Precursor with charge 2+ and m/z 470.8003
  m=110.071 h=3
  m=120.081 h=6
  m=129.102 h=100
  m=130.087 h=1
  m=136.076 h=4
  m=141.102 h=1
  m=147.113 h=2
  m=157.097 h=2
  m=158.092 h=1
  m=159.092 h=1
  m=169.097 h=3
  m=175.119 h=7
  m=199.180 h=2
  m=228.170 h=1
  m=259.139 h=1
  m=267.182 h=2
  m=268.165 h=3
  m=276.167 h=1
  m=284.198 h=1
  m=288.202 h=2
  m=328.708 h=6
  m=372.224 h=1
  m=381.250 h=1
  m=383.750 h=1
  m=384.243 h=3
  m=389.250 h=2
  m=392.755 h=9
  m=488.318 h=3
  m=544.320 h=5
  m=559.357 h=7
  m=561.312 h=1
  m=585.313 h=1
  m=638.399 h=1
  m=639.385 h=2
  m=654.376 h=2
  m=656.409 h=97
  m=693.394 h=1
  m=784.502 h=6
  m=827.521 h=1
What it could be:
* GVKPAVLTR, 99%
Elemental formula: C42H77N13O11
Calculated monoisotopic mass: 939.5866 Da
Precursor error: -0.5 ppm
Share of listed intensity explained: 89%
Cleavages seen: 7 of 8
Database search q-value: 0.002
From protein: Band 3 anion transport protein (Slc4a1, P04919)
Protein positions: 186-194
Measured neutral mass: 939.586 Da
Specificity: one end was not made by the enzyme
Matched peaks: a2 129.102; y6 656.409; y7^2 392.755; y1 175.119; y5 559.357; y6^2 328.708; y7 784.502; b3-NH3 268.165; y4 488.318; y7-NH3^2 384.243; internal PA 169.097; y6-NH3 639.385; b2 157.097; y3 389.250; b3-H2O 267.182; y1-NH3 158.092; internal PAVL 381.250; internal PA-CO 141.102; internal VK 228.170; y2-NH3 259.139; internal AVL 284.198; y2 276.167; y3-NH3 372.224; y6-H2O 638.399

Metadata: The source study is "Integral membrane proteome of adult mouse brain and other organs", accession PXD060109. The sample was obtained from Mus musculus. Sample conditions: genotype: wild type; material: spleen; extract: integral membrane fraction (carbonate-extracted); time: adult. The protease used was trypsin.